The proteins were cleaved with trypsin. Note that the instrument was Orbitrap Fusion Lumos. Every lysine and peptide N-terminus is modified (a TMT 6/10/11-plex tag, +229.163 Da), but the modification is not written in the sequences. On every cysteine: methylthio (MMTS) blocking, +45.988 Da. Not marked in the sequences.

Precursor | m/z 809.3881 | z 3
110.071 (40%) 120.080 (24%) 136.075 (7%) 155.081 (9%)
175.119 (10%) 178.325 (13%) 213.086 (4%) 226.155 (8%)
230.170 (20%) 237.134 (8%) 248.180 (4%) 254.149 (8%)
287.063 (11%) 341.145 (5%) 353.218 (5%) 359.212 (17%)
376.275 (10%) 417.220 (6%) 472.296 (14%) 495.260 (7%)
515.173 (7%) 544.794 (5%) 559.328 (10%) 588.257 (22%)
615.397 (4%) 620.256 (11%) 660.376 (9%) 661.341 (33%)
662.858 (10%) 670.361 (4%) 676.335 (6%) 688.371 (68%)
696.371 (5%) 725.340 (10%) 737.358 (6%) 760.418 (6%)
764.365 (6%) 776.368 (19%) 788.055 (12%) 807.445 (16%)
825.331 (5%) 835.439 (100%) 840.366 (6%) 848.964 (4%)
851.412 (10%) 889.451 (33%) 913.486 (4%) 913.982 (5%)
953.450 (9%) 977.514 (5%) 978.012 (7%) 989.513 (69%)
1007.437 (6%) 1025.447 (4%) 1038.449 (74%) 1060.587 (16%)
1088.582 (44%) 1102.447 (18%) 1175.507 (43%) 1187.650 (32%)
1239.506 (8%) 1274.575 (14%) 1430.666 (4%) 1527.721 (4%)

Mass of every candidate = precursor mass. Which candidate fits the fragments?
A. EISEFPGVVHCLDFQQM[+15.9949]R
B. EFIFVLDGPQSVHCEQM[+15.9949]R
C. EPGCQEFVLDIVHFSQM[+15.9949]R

A
In terms of matched b and y ions, the counts are 18 for A, 2 for B and 2 for C.

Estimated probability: 0.99
Peak annotations: 835.439 is b5, 1038.449 is y8-CH4SO, 989.513 is b7, 688.371 is b4, 1088.582 is b8, 1175.507 is y9-CH4SO, 110.071 is immonium H, 661.341 is y5-CH4SO, 889.451 is y7-CH4SO, 1187.650 is b9, 120.080 is immonium F, 588.257 is y9-CH4SO^2, 230.170 is cleaved tag, 776.368 is y6-CH4SO, 1102.447 is y8, 359.212 is b1, 807.445 is a5, 1060.587 is a8, 472.296 is b2, 1274.575 is y10-CH4SO, 788.055 is parent-CH4SO^3, 620.256 is y9^2, 287.063 is internal HC, 559.328 is b3, 851.412 is b13^2, 175.119 is y1, 725.340 is y5, 662.858 is b10^2, 155.081 is internal PG, 953.450 is y7, 660.376 is a4, 254.149 is internal PGV, 237.134 is internal VH, 1239.506 is y9, 515.173 is internal HCLD, 840.366 is y6, 737.358 is b11^2, 353.218 is internal PGVV, 670.361 is b4-H2O, 1430.666 is y12-CH4SO, 1527.721 is y13-CH4SO